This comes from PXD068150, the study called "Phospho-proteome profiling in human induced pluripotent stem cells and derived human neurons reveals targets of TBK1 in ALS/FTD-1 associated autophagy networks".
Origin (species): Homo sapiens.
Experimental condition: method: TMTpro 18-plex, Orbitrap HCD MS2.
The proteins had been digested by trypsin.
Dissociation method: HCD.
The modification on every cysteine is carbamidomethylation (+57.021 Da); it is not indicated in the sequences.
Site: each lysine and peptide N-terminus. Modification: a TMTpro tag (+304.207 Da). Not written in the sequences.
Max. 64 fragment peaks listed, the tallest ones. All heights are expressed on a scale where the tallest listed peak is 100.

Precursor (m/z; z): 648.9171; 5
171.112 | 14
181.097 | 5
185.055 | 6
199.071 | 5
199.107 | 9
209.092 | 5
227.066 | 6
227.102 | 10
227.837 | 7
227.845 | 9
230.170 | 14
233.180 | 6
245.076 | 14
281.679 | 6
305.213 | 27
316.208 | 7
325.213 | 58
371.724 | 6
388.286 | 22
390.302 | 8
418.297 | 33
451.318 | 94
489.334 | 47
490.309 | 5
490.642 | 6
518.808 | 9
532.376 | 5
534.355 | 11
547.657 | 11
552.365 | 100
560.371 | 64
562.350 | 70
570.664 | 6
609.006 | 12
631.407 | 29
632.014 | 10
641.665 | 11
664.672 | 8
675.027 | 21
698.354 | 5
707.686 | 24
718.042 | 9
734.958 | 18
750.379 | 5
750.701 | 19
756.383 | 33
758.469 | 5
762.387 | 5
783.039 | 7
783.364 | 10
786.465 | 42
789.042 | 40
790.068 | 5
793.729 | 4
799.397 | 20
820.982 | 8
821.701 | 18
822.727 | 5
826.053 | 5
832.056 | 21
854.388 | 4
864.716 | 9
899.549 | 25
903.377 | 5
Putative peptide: IAAPELHKGDS[+79.9663]DS[+79.9663]EEDEPTK
P(correct): 0.70
Could also be: IAAPELHKGDSDS[+79.9663]EEDEPT[+79.9663]K 0.15; IAAPELHKGDS[+79.9663]DSEEDEPT[+79.9663]K 0.10
These differ only in where the modification sits.
From protein: Proline-rich protein PRCC (PRCC, Q92733)
Position in protein: 147-166
Species: Homo sapiens
Measured neutral mass: 3239.549 Da
Fragment ions (best match):
* 171.11 = PT-CO internal
* 181.10 = PT-H2O internal
* 199.11 = PT internal
* 209.09 = PE-H2O internal
* 227.07 = ED-H2O internal
* 227.10 = PE internal
* 245.08 = ED internal
* 305.21 = tag ion
* 316.21 = y3-H2O++
* 325.21 = y3++
* 390.30 = a1
* 418.30 = b1
* 451.32 = y1
* 489.33 = b2
* 490.31 = b8+++
* 490.64 = b8+++ isotope
* 518.81 = b7++
* 532.38 = a3
* 534.36 = y2-H2O
* 547.66 = b10+++
* 552.37 = y2
* 560.37 = b3
* 631.41 = y3-H2O
* 641.67 = b12+++
* 734.96 = b8++
* 758.47 = a5
* 783.36 = b15+++
* 786.47 = b5
* 820.98 = b10++
* 821.70 = b16+++
* 864.72 = b17+++
* 899.55 = b6